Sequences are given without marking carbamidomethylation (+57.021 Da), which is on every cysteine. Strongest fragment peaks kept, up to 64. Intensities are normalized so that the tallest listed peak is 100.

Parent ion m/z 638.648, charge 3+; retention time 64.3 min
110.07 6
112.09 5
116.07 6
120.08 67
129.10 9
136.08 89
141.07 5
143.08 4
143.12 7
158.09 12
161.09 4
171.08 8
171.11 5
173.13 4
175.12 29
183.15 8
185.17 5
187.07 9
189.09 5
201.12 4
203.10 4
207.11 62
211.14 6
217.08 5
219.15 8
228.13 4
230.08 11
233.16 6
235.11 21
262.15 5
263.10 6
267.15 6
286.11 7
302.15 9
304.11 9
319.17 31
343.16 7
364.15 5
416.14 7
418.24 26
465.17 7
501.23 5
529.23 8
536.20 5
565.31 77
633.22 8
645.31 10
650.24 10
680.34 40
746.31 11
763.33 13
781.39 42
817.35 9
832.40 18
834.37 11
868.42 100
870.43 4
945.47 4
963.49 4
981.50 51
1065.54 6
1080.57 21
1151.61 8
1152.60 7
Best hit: AYGEDNIAVLSTDFVGSR (very strong)
Theoretical neutral mass: 1912.9167 Da | Intensity explained: 86% | Bond coverage: 14 of 17 | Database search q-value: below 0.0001 | Protein match: Protein-export membrane protein SecF (secF, A0A0B7GZZ2) | Position in protein: 208-225 | Neutral mass: 1912.922 Da | Residues the ladder does not order: A1-Y2, G3-D5
Annotated peaks: 112.09 [imm. R-NH3], 120.08 [imm. F], 136.08 [imm. Y], 143.12 [int. AV-CO], 158.09 [y1-NH3], 161.09 [int. ST-CO], 171.08 [int. ST-H2O], 171.11 [int. AV], 173.13 [int. LS-CO], 175.12 [y1], 187.07 [int. GE], 189.09 [int. ST], 201.12 [int. LS], 207.11 [a2], 217.08 [int. TD], 228.13 [int. NI], 230.08 [int. DN], 235.11 [b2], 262.15 [y2], 263.10 [int. DF], 286.11 [int. STD-H2O], 302.15 [y3-NH3], 304.11 [int. STD], 319.17 [y3], 343.16 [int. DNI], 364.15 [int. TDF], 416.14 [int. GEDN], 418.24 [y4], 465.17 [int. YGED], 536.20 [b5], 565.31 [y5], 633.22 [b6-NH3], 650.24 [b6], 680.34 [y6], 746.31 [b7-NH3], 763.33 [b7], 781.39 [y7], 834.37 [b8], 868.42 [y8], 963.49 [y9-H2O], 981.50 [y9], 1080.57 [y10], 1151.61 [y11]

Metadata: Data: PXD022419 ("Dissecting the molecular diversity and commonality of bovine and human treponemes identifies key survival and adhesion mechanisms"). Peptides were generated by digestion with trypsin. Tandem mass spectra were obtained on Q Exactive.